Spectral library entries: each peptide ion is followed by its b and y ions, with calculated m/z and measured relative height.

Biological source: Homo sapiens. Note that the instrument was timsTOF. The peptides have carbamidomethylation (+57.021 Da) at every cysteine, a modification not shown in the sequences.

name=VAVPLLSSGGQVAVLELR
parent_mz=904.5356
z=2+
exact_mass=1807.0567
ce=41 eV
#mz,Relative,assignment
270.181,31,b3+
288.203,15,y2+
367.234,32,b4+
417.246,53,y3+
480.318,46,b5+
530.330,63,y4+
593.402,90,b6+
629.398,31,y5+
680.434,38,b7+
700.435,35,y6+
767.466,51,b8+
799.504,60,y7+
824.488,15,b9+
881.509,19,b10+
927.562,16,y8+
984.584,19,y9+
1009.568,23,b11+
1041.605,35,y10+
1108.636,14,b12+
1128.637,8,y11+
1179.673,21,b13+
1215.669,100,y12+
1278.742,18,b14+
1328.753,30,y13+
1391.826,23,b15+
1441.837,13,y14+
1520.868,14,b16+
1538.890,25,y15+

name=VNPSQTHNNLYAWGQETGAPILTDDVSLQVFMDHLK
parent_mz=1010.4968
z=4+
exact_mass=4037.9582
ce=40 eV
#mz,Relative,assignment
397.256,27,y3+
509.263,12,y8++
512.283,27,y4+
553.273,40,b10++
565.805,38,y9++
609.321,43,y10++
634.805,15,b11++
643.323,15,y5+
658.855,27,y11++
670.323,80,b12++
763.363,100,b13++
764.369,56,b7+
790.392,19,y6+
791.873,72,b14++
824.406,36,y14++
855.903,16,b15++
878.411,11,b8+
880.948,33,y15++
889.460,21,y7+
920.424,30,b16++
937.490,21,y16++
970.948,24,b17++
986.016,55,y17++
999.459,31,b18++
1017.519,24,y8+
1021.535,42,y18++
1034.977,40,b19++
1050.046,19,y19++
1083.504,39,b20++
1100.570,26,y20++
1105.538,21,b10+
1130.603,32,y9+
1165.091,35,y21++
1217.635,23,y10+
1229.120,20,y22++
1247.111,26,b23++
1257.631,20,y23++
1268.602,23,b11+
1339.639,33,b12+
1350.671,15,y24++
1386.189,11,y25++
1525.718,42,b13+
1647.805,25,y14+

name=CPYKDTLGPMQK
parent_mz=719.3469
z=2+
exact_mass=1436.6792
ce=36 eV
#mz,Relative,assignment
258.091,87,b2+
275.171,62,y2+
406.212,51,y3+
421.154,39,b3+
503.265,58,y4+
549.249,65,b4+
560.286,58,y5+
664.276,56,b5+
673.370,49,y6+
765.324,21,b6+
774.418,39,y7+
878.408,82,b7+
889.445,75,y8+
935.429,43,b8+
1017.540,41,y9+
1032.482,41,b9+
1163.522,98,b10+
1180.603,100,y10+
1277.656,43,y11+
1291.581,26,b11+

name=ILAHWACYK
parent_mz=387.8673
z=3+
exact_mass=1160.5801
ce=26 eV
#mz,Relative,assignment
310.176,52,y2+
311.179,31,b5++
432.695,100,y6++
468.213,26,y7++
470.207,53,y3+
524.755,43,y8++
541.244,54,y4+
692.388,19,b6+
727.323,68,y5+
864.382,23,y6+
935.419,51,y7+